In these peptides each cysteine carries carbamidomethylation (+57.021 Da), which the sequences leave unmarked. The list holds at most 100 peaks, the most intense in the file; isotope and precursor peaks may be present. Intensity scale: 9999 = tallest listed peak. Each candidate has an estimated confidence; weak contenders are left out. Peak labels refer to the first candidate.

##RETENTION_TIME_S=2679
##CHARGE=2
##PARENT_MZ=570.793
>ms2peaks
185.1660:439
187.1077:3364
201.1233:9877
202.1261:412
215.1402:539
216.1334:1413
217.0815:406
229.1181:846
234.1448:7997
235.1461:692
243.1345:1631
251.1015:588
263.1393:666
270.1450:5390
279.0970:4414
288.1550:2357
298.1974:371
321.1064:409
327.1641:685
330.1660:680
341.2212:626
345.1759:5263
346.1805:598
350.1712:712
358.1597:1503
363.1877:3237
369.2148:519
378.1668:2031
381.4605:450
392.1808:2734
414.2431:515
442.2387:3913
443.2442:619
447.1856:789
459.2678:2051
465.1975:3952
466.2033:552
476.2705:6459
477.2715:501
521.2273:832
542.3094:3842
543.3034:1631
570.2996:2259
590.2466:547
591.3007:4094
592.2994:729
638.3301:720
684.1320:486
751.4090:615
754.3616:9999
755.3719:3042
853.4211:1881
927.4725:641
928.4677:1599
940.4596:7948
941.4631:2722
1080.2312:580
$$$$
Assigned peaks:
187.1077  SV internal
201.1233  b2
202.1261  b2 iso1
215.1402  LE-CO internal
216.1334  y2-H2O
217.0815  ES internal
229.1181  DL internal
234.1448  y2
235.1461  VY-CO internal
243.1345  LE internal
251.1015  YD-CO internal
263.1393  VY internal
270.1450  b3-H2O
279.0970  YD internal
288.1550  b3
330.1660  LES internal
345.1759  y3-H2O
346.1805  y3-H2O iso1
350.1712  SVY internal
358.1597  DLE internal
363.1877  y3
369.2148  b4-H2O
378.1668  VYD internal
392.1808  YDL internal
465.1975  SVYD internal
466.2033  SVYD internal iso1
476.2705  y4
477.2715  y4 iso1
521.2273  YDLE internal
591.3007  y5
592.2994  y5 iso1
754.3616  y6
755.3719  y6 iso1
940.4596  y8
941.4631  y8 iso1
Interpretation: SLSVYDLESK, probability 0.99
Modifications: none; Molecular formula: C50H81N11O19; Monoisotopic mass: 1139.5710 Da; Backbone bonds with an ion: 7 of 9; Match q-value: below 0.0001; From protein: Antigen LACK (LMXM_28_2740, E8NHN2); Protein positions: 257-266; Taxon: Leishmania mexicana; Observed mass: 1139.571 Da

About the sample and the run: Material from Leishmania mexicana MHOM/GT/2001/U1103 was analysed. Conditions of this sample: strain: MHOM/GT/2001/U1103 Cas9 T7; material: flagellar skeletons (axonemes) of promastigotes; genotype: parental (Cas9 T7); extract: detergent- and salt-insoluble flagellar skeleton fraction. Digestion protease: trypsin. The instrument was Q Exactive, and the fragmentation method was HCD.